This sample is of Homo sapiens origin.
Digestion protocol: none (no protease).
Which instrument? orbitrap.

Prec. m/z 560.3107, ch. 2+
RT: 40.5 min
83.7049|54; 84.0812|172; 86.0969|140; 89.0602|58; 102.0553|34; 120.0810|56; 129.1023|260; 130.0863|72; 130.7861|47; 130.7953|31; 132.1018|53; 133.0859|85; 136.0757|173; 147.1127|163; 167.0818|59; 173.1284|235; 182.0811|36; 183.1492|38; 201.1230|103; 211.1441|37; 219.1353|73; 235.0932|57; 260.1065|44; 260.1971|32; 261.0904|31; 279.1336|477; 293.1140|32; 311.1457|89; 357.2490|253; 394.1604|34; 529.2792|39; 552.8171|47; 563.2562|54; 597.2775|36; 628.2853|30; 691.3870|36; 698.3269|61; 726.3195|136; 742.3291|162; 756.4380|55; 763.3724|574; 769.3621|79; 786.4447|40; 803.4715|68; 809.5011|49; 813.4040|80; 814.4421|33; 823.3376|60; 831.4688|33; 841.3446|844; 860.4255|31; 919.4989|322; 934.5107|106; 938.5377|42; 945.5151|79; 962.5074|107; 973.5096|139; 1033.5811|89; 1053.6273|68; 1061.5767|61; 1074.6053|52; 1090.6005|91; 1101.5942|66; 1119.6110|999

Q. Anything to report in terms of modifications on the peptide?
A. No, nothing to report.

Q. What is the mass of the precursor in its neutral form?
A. The value is 1118.607 Da, the product of (m/z − 1.00728) and 2.

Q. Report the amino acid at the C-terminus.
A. Lysine (K)

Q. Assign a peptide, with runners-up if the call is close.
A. SIYQRDPLK
Assignment confidence: secure, 99%

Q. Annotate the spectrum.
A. imm K-NH3 = 84.0812, imm L/I = 86.0969, y1-H2O = 129.1023, y1-NH3 = 130.0863, imm Y = 136.0757, y1 = 147.1127, a2 = 173.1284, b2 = 201.1230, y2 = 260.1971, y3 = 357.2490, internal YQRD = 563.2562, y6 = 756.4380, b6 = 763.3724, b7 = 860.4255, y7 = 919.4989, a8 = 945.5151, b8 = 973.5096, precursor = 1119.6110

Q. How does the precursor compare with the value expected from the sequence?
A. The theoretical m/z is 560.3115, which gives an error of -1.4 ppm.

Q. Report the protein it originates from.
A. Signal transducer and activator of transcription 6 (STAT6, P42226), residues 86 to 94.

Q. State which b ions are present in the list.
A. b2, b6, b7 and b8.